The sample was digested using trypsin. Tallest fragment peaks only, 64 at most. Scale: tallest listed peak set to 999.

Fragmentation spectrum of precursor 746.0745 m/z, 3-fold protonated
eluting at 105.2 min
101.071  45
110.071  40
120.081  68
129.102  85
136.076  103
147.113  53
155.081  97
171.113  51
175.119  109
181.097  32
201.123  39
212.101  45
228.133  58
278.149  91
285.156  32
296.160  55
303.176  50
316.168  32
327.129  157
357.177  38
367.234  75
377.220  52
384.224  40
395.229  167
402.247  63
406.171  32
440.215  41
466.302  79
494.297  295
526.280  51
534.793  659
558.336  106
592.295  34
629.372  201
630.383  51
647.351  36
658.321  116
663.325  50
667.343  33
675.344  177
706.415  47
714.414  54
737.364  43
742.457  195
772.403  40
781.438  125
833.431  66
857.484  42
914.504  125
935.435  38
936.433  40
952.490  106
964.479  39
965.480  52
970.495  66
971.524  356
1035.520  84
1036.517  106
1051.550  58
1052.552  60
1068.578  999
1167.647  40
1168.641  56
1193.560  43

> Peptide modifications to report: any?
Yes, the peptide bears formylation on K18.

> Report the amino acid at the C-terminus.
Arginine, written R.

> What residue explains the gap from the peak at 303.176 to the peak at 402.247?
The interval measures 99.071 and matches valine (V), residue mass 99.068.

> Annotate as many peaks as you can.
101.07: Q immonium; 129.10: a2+; 136.08: Y immonium; 155.08: int(PG); 171.11: int(GI); 175.12: y1+; 201.12: int(TV); 212.10: int(PGG); 228.13: int(IN); 278.15: int(PPT-H2O); 285.16: int(GIN); 296.16: int(PPT); 303.18: y2+; 327.13: int(PGGD); 357.18: int(GDLA); 384.22: b4+; 395.23: int(PPTV); 402.25: y3+; 406.17: int(NYQ); 440.22: int(PGGDL); 494.30: int(PPTVV); 526.28: y10-NH3++; 534.79: y10++; 558.34: y4+; 629.37: y5+; 647.35: a6+; 658.32: b6-NH3+; 675.34: b6+; 742.46: y6+; 772.40: b7+; 781.44: y15++; 857.48: y7+; 914.50: y8+; 952.49: b9-H2O+; 970.50: b9+; 971.52: y9+; 1051.55: b10-H2O+; 1052.55: b10-H2O+ M+1; 1068.58: y10+; 1167.65: y11+; 1168.64: b11+

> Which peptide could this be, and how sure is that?
VGINYQPPTVVPGGDLAK[Formyl]VQR
Conf.: 0.90

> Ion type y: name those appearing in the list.
y1, y2, y3, y4, y5, y6, y7, y8, y9, y10, y11 and y15.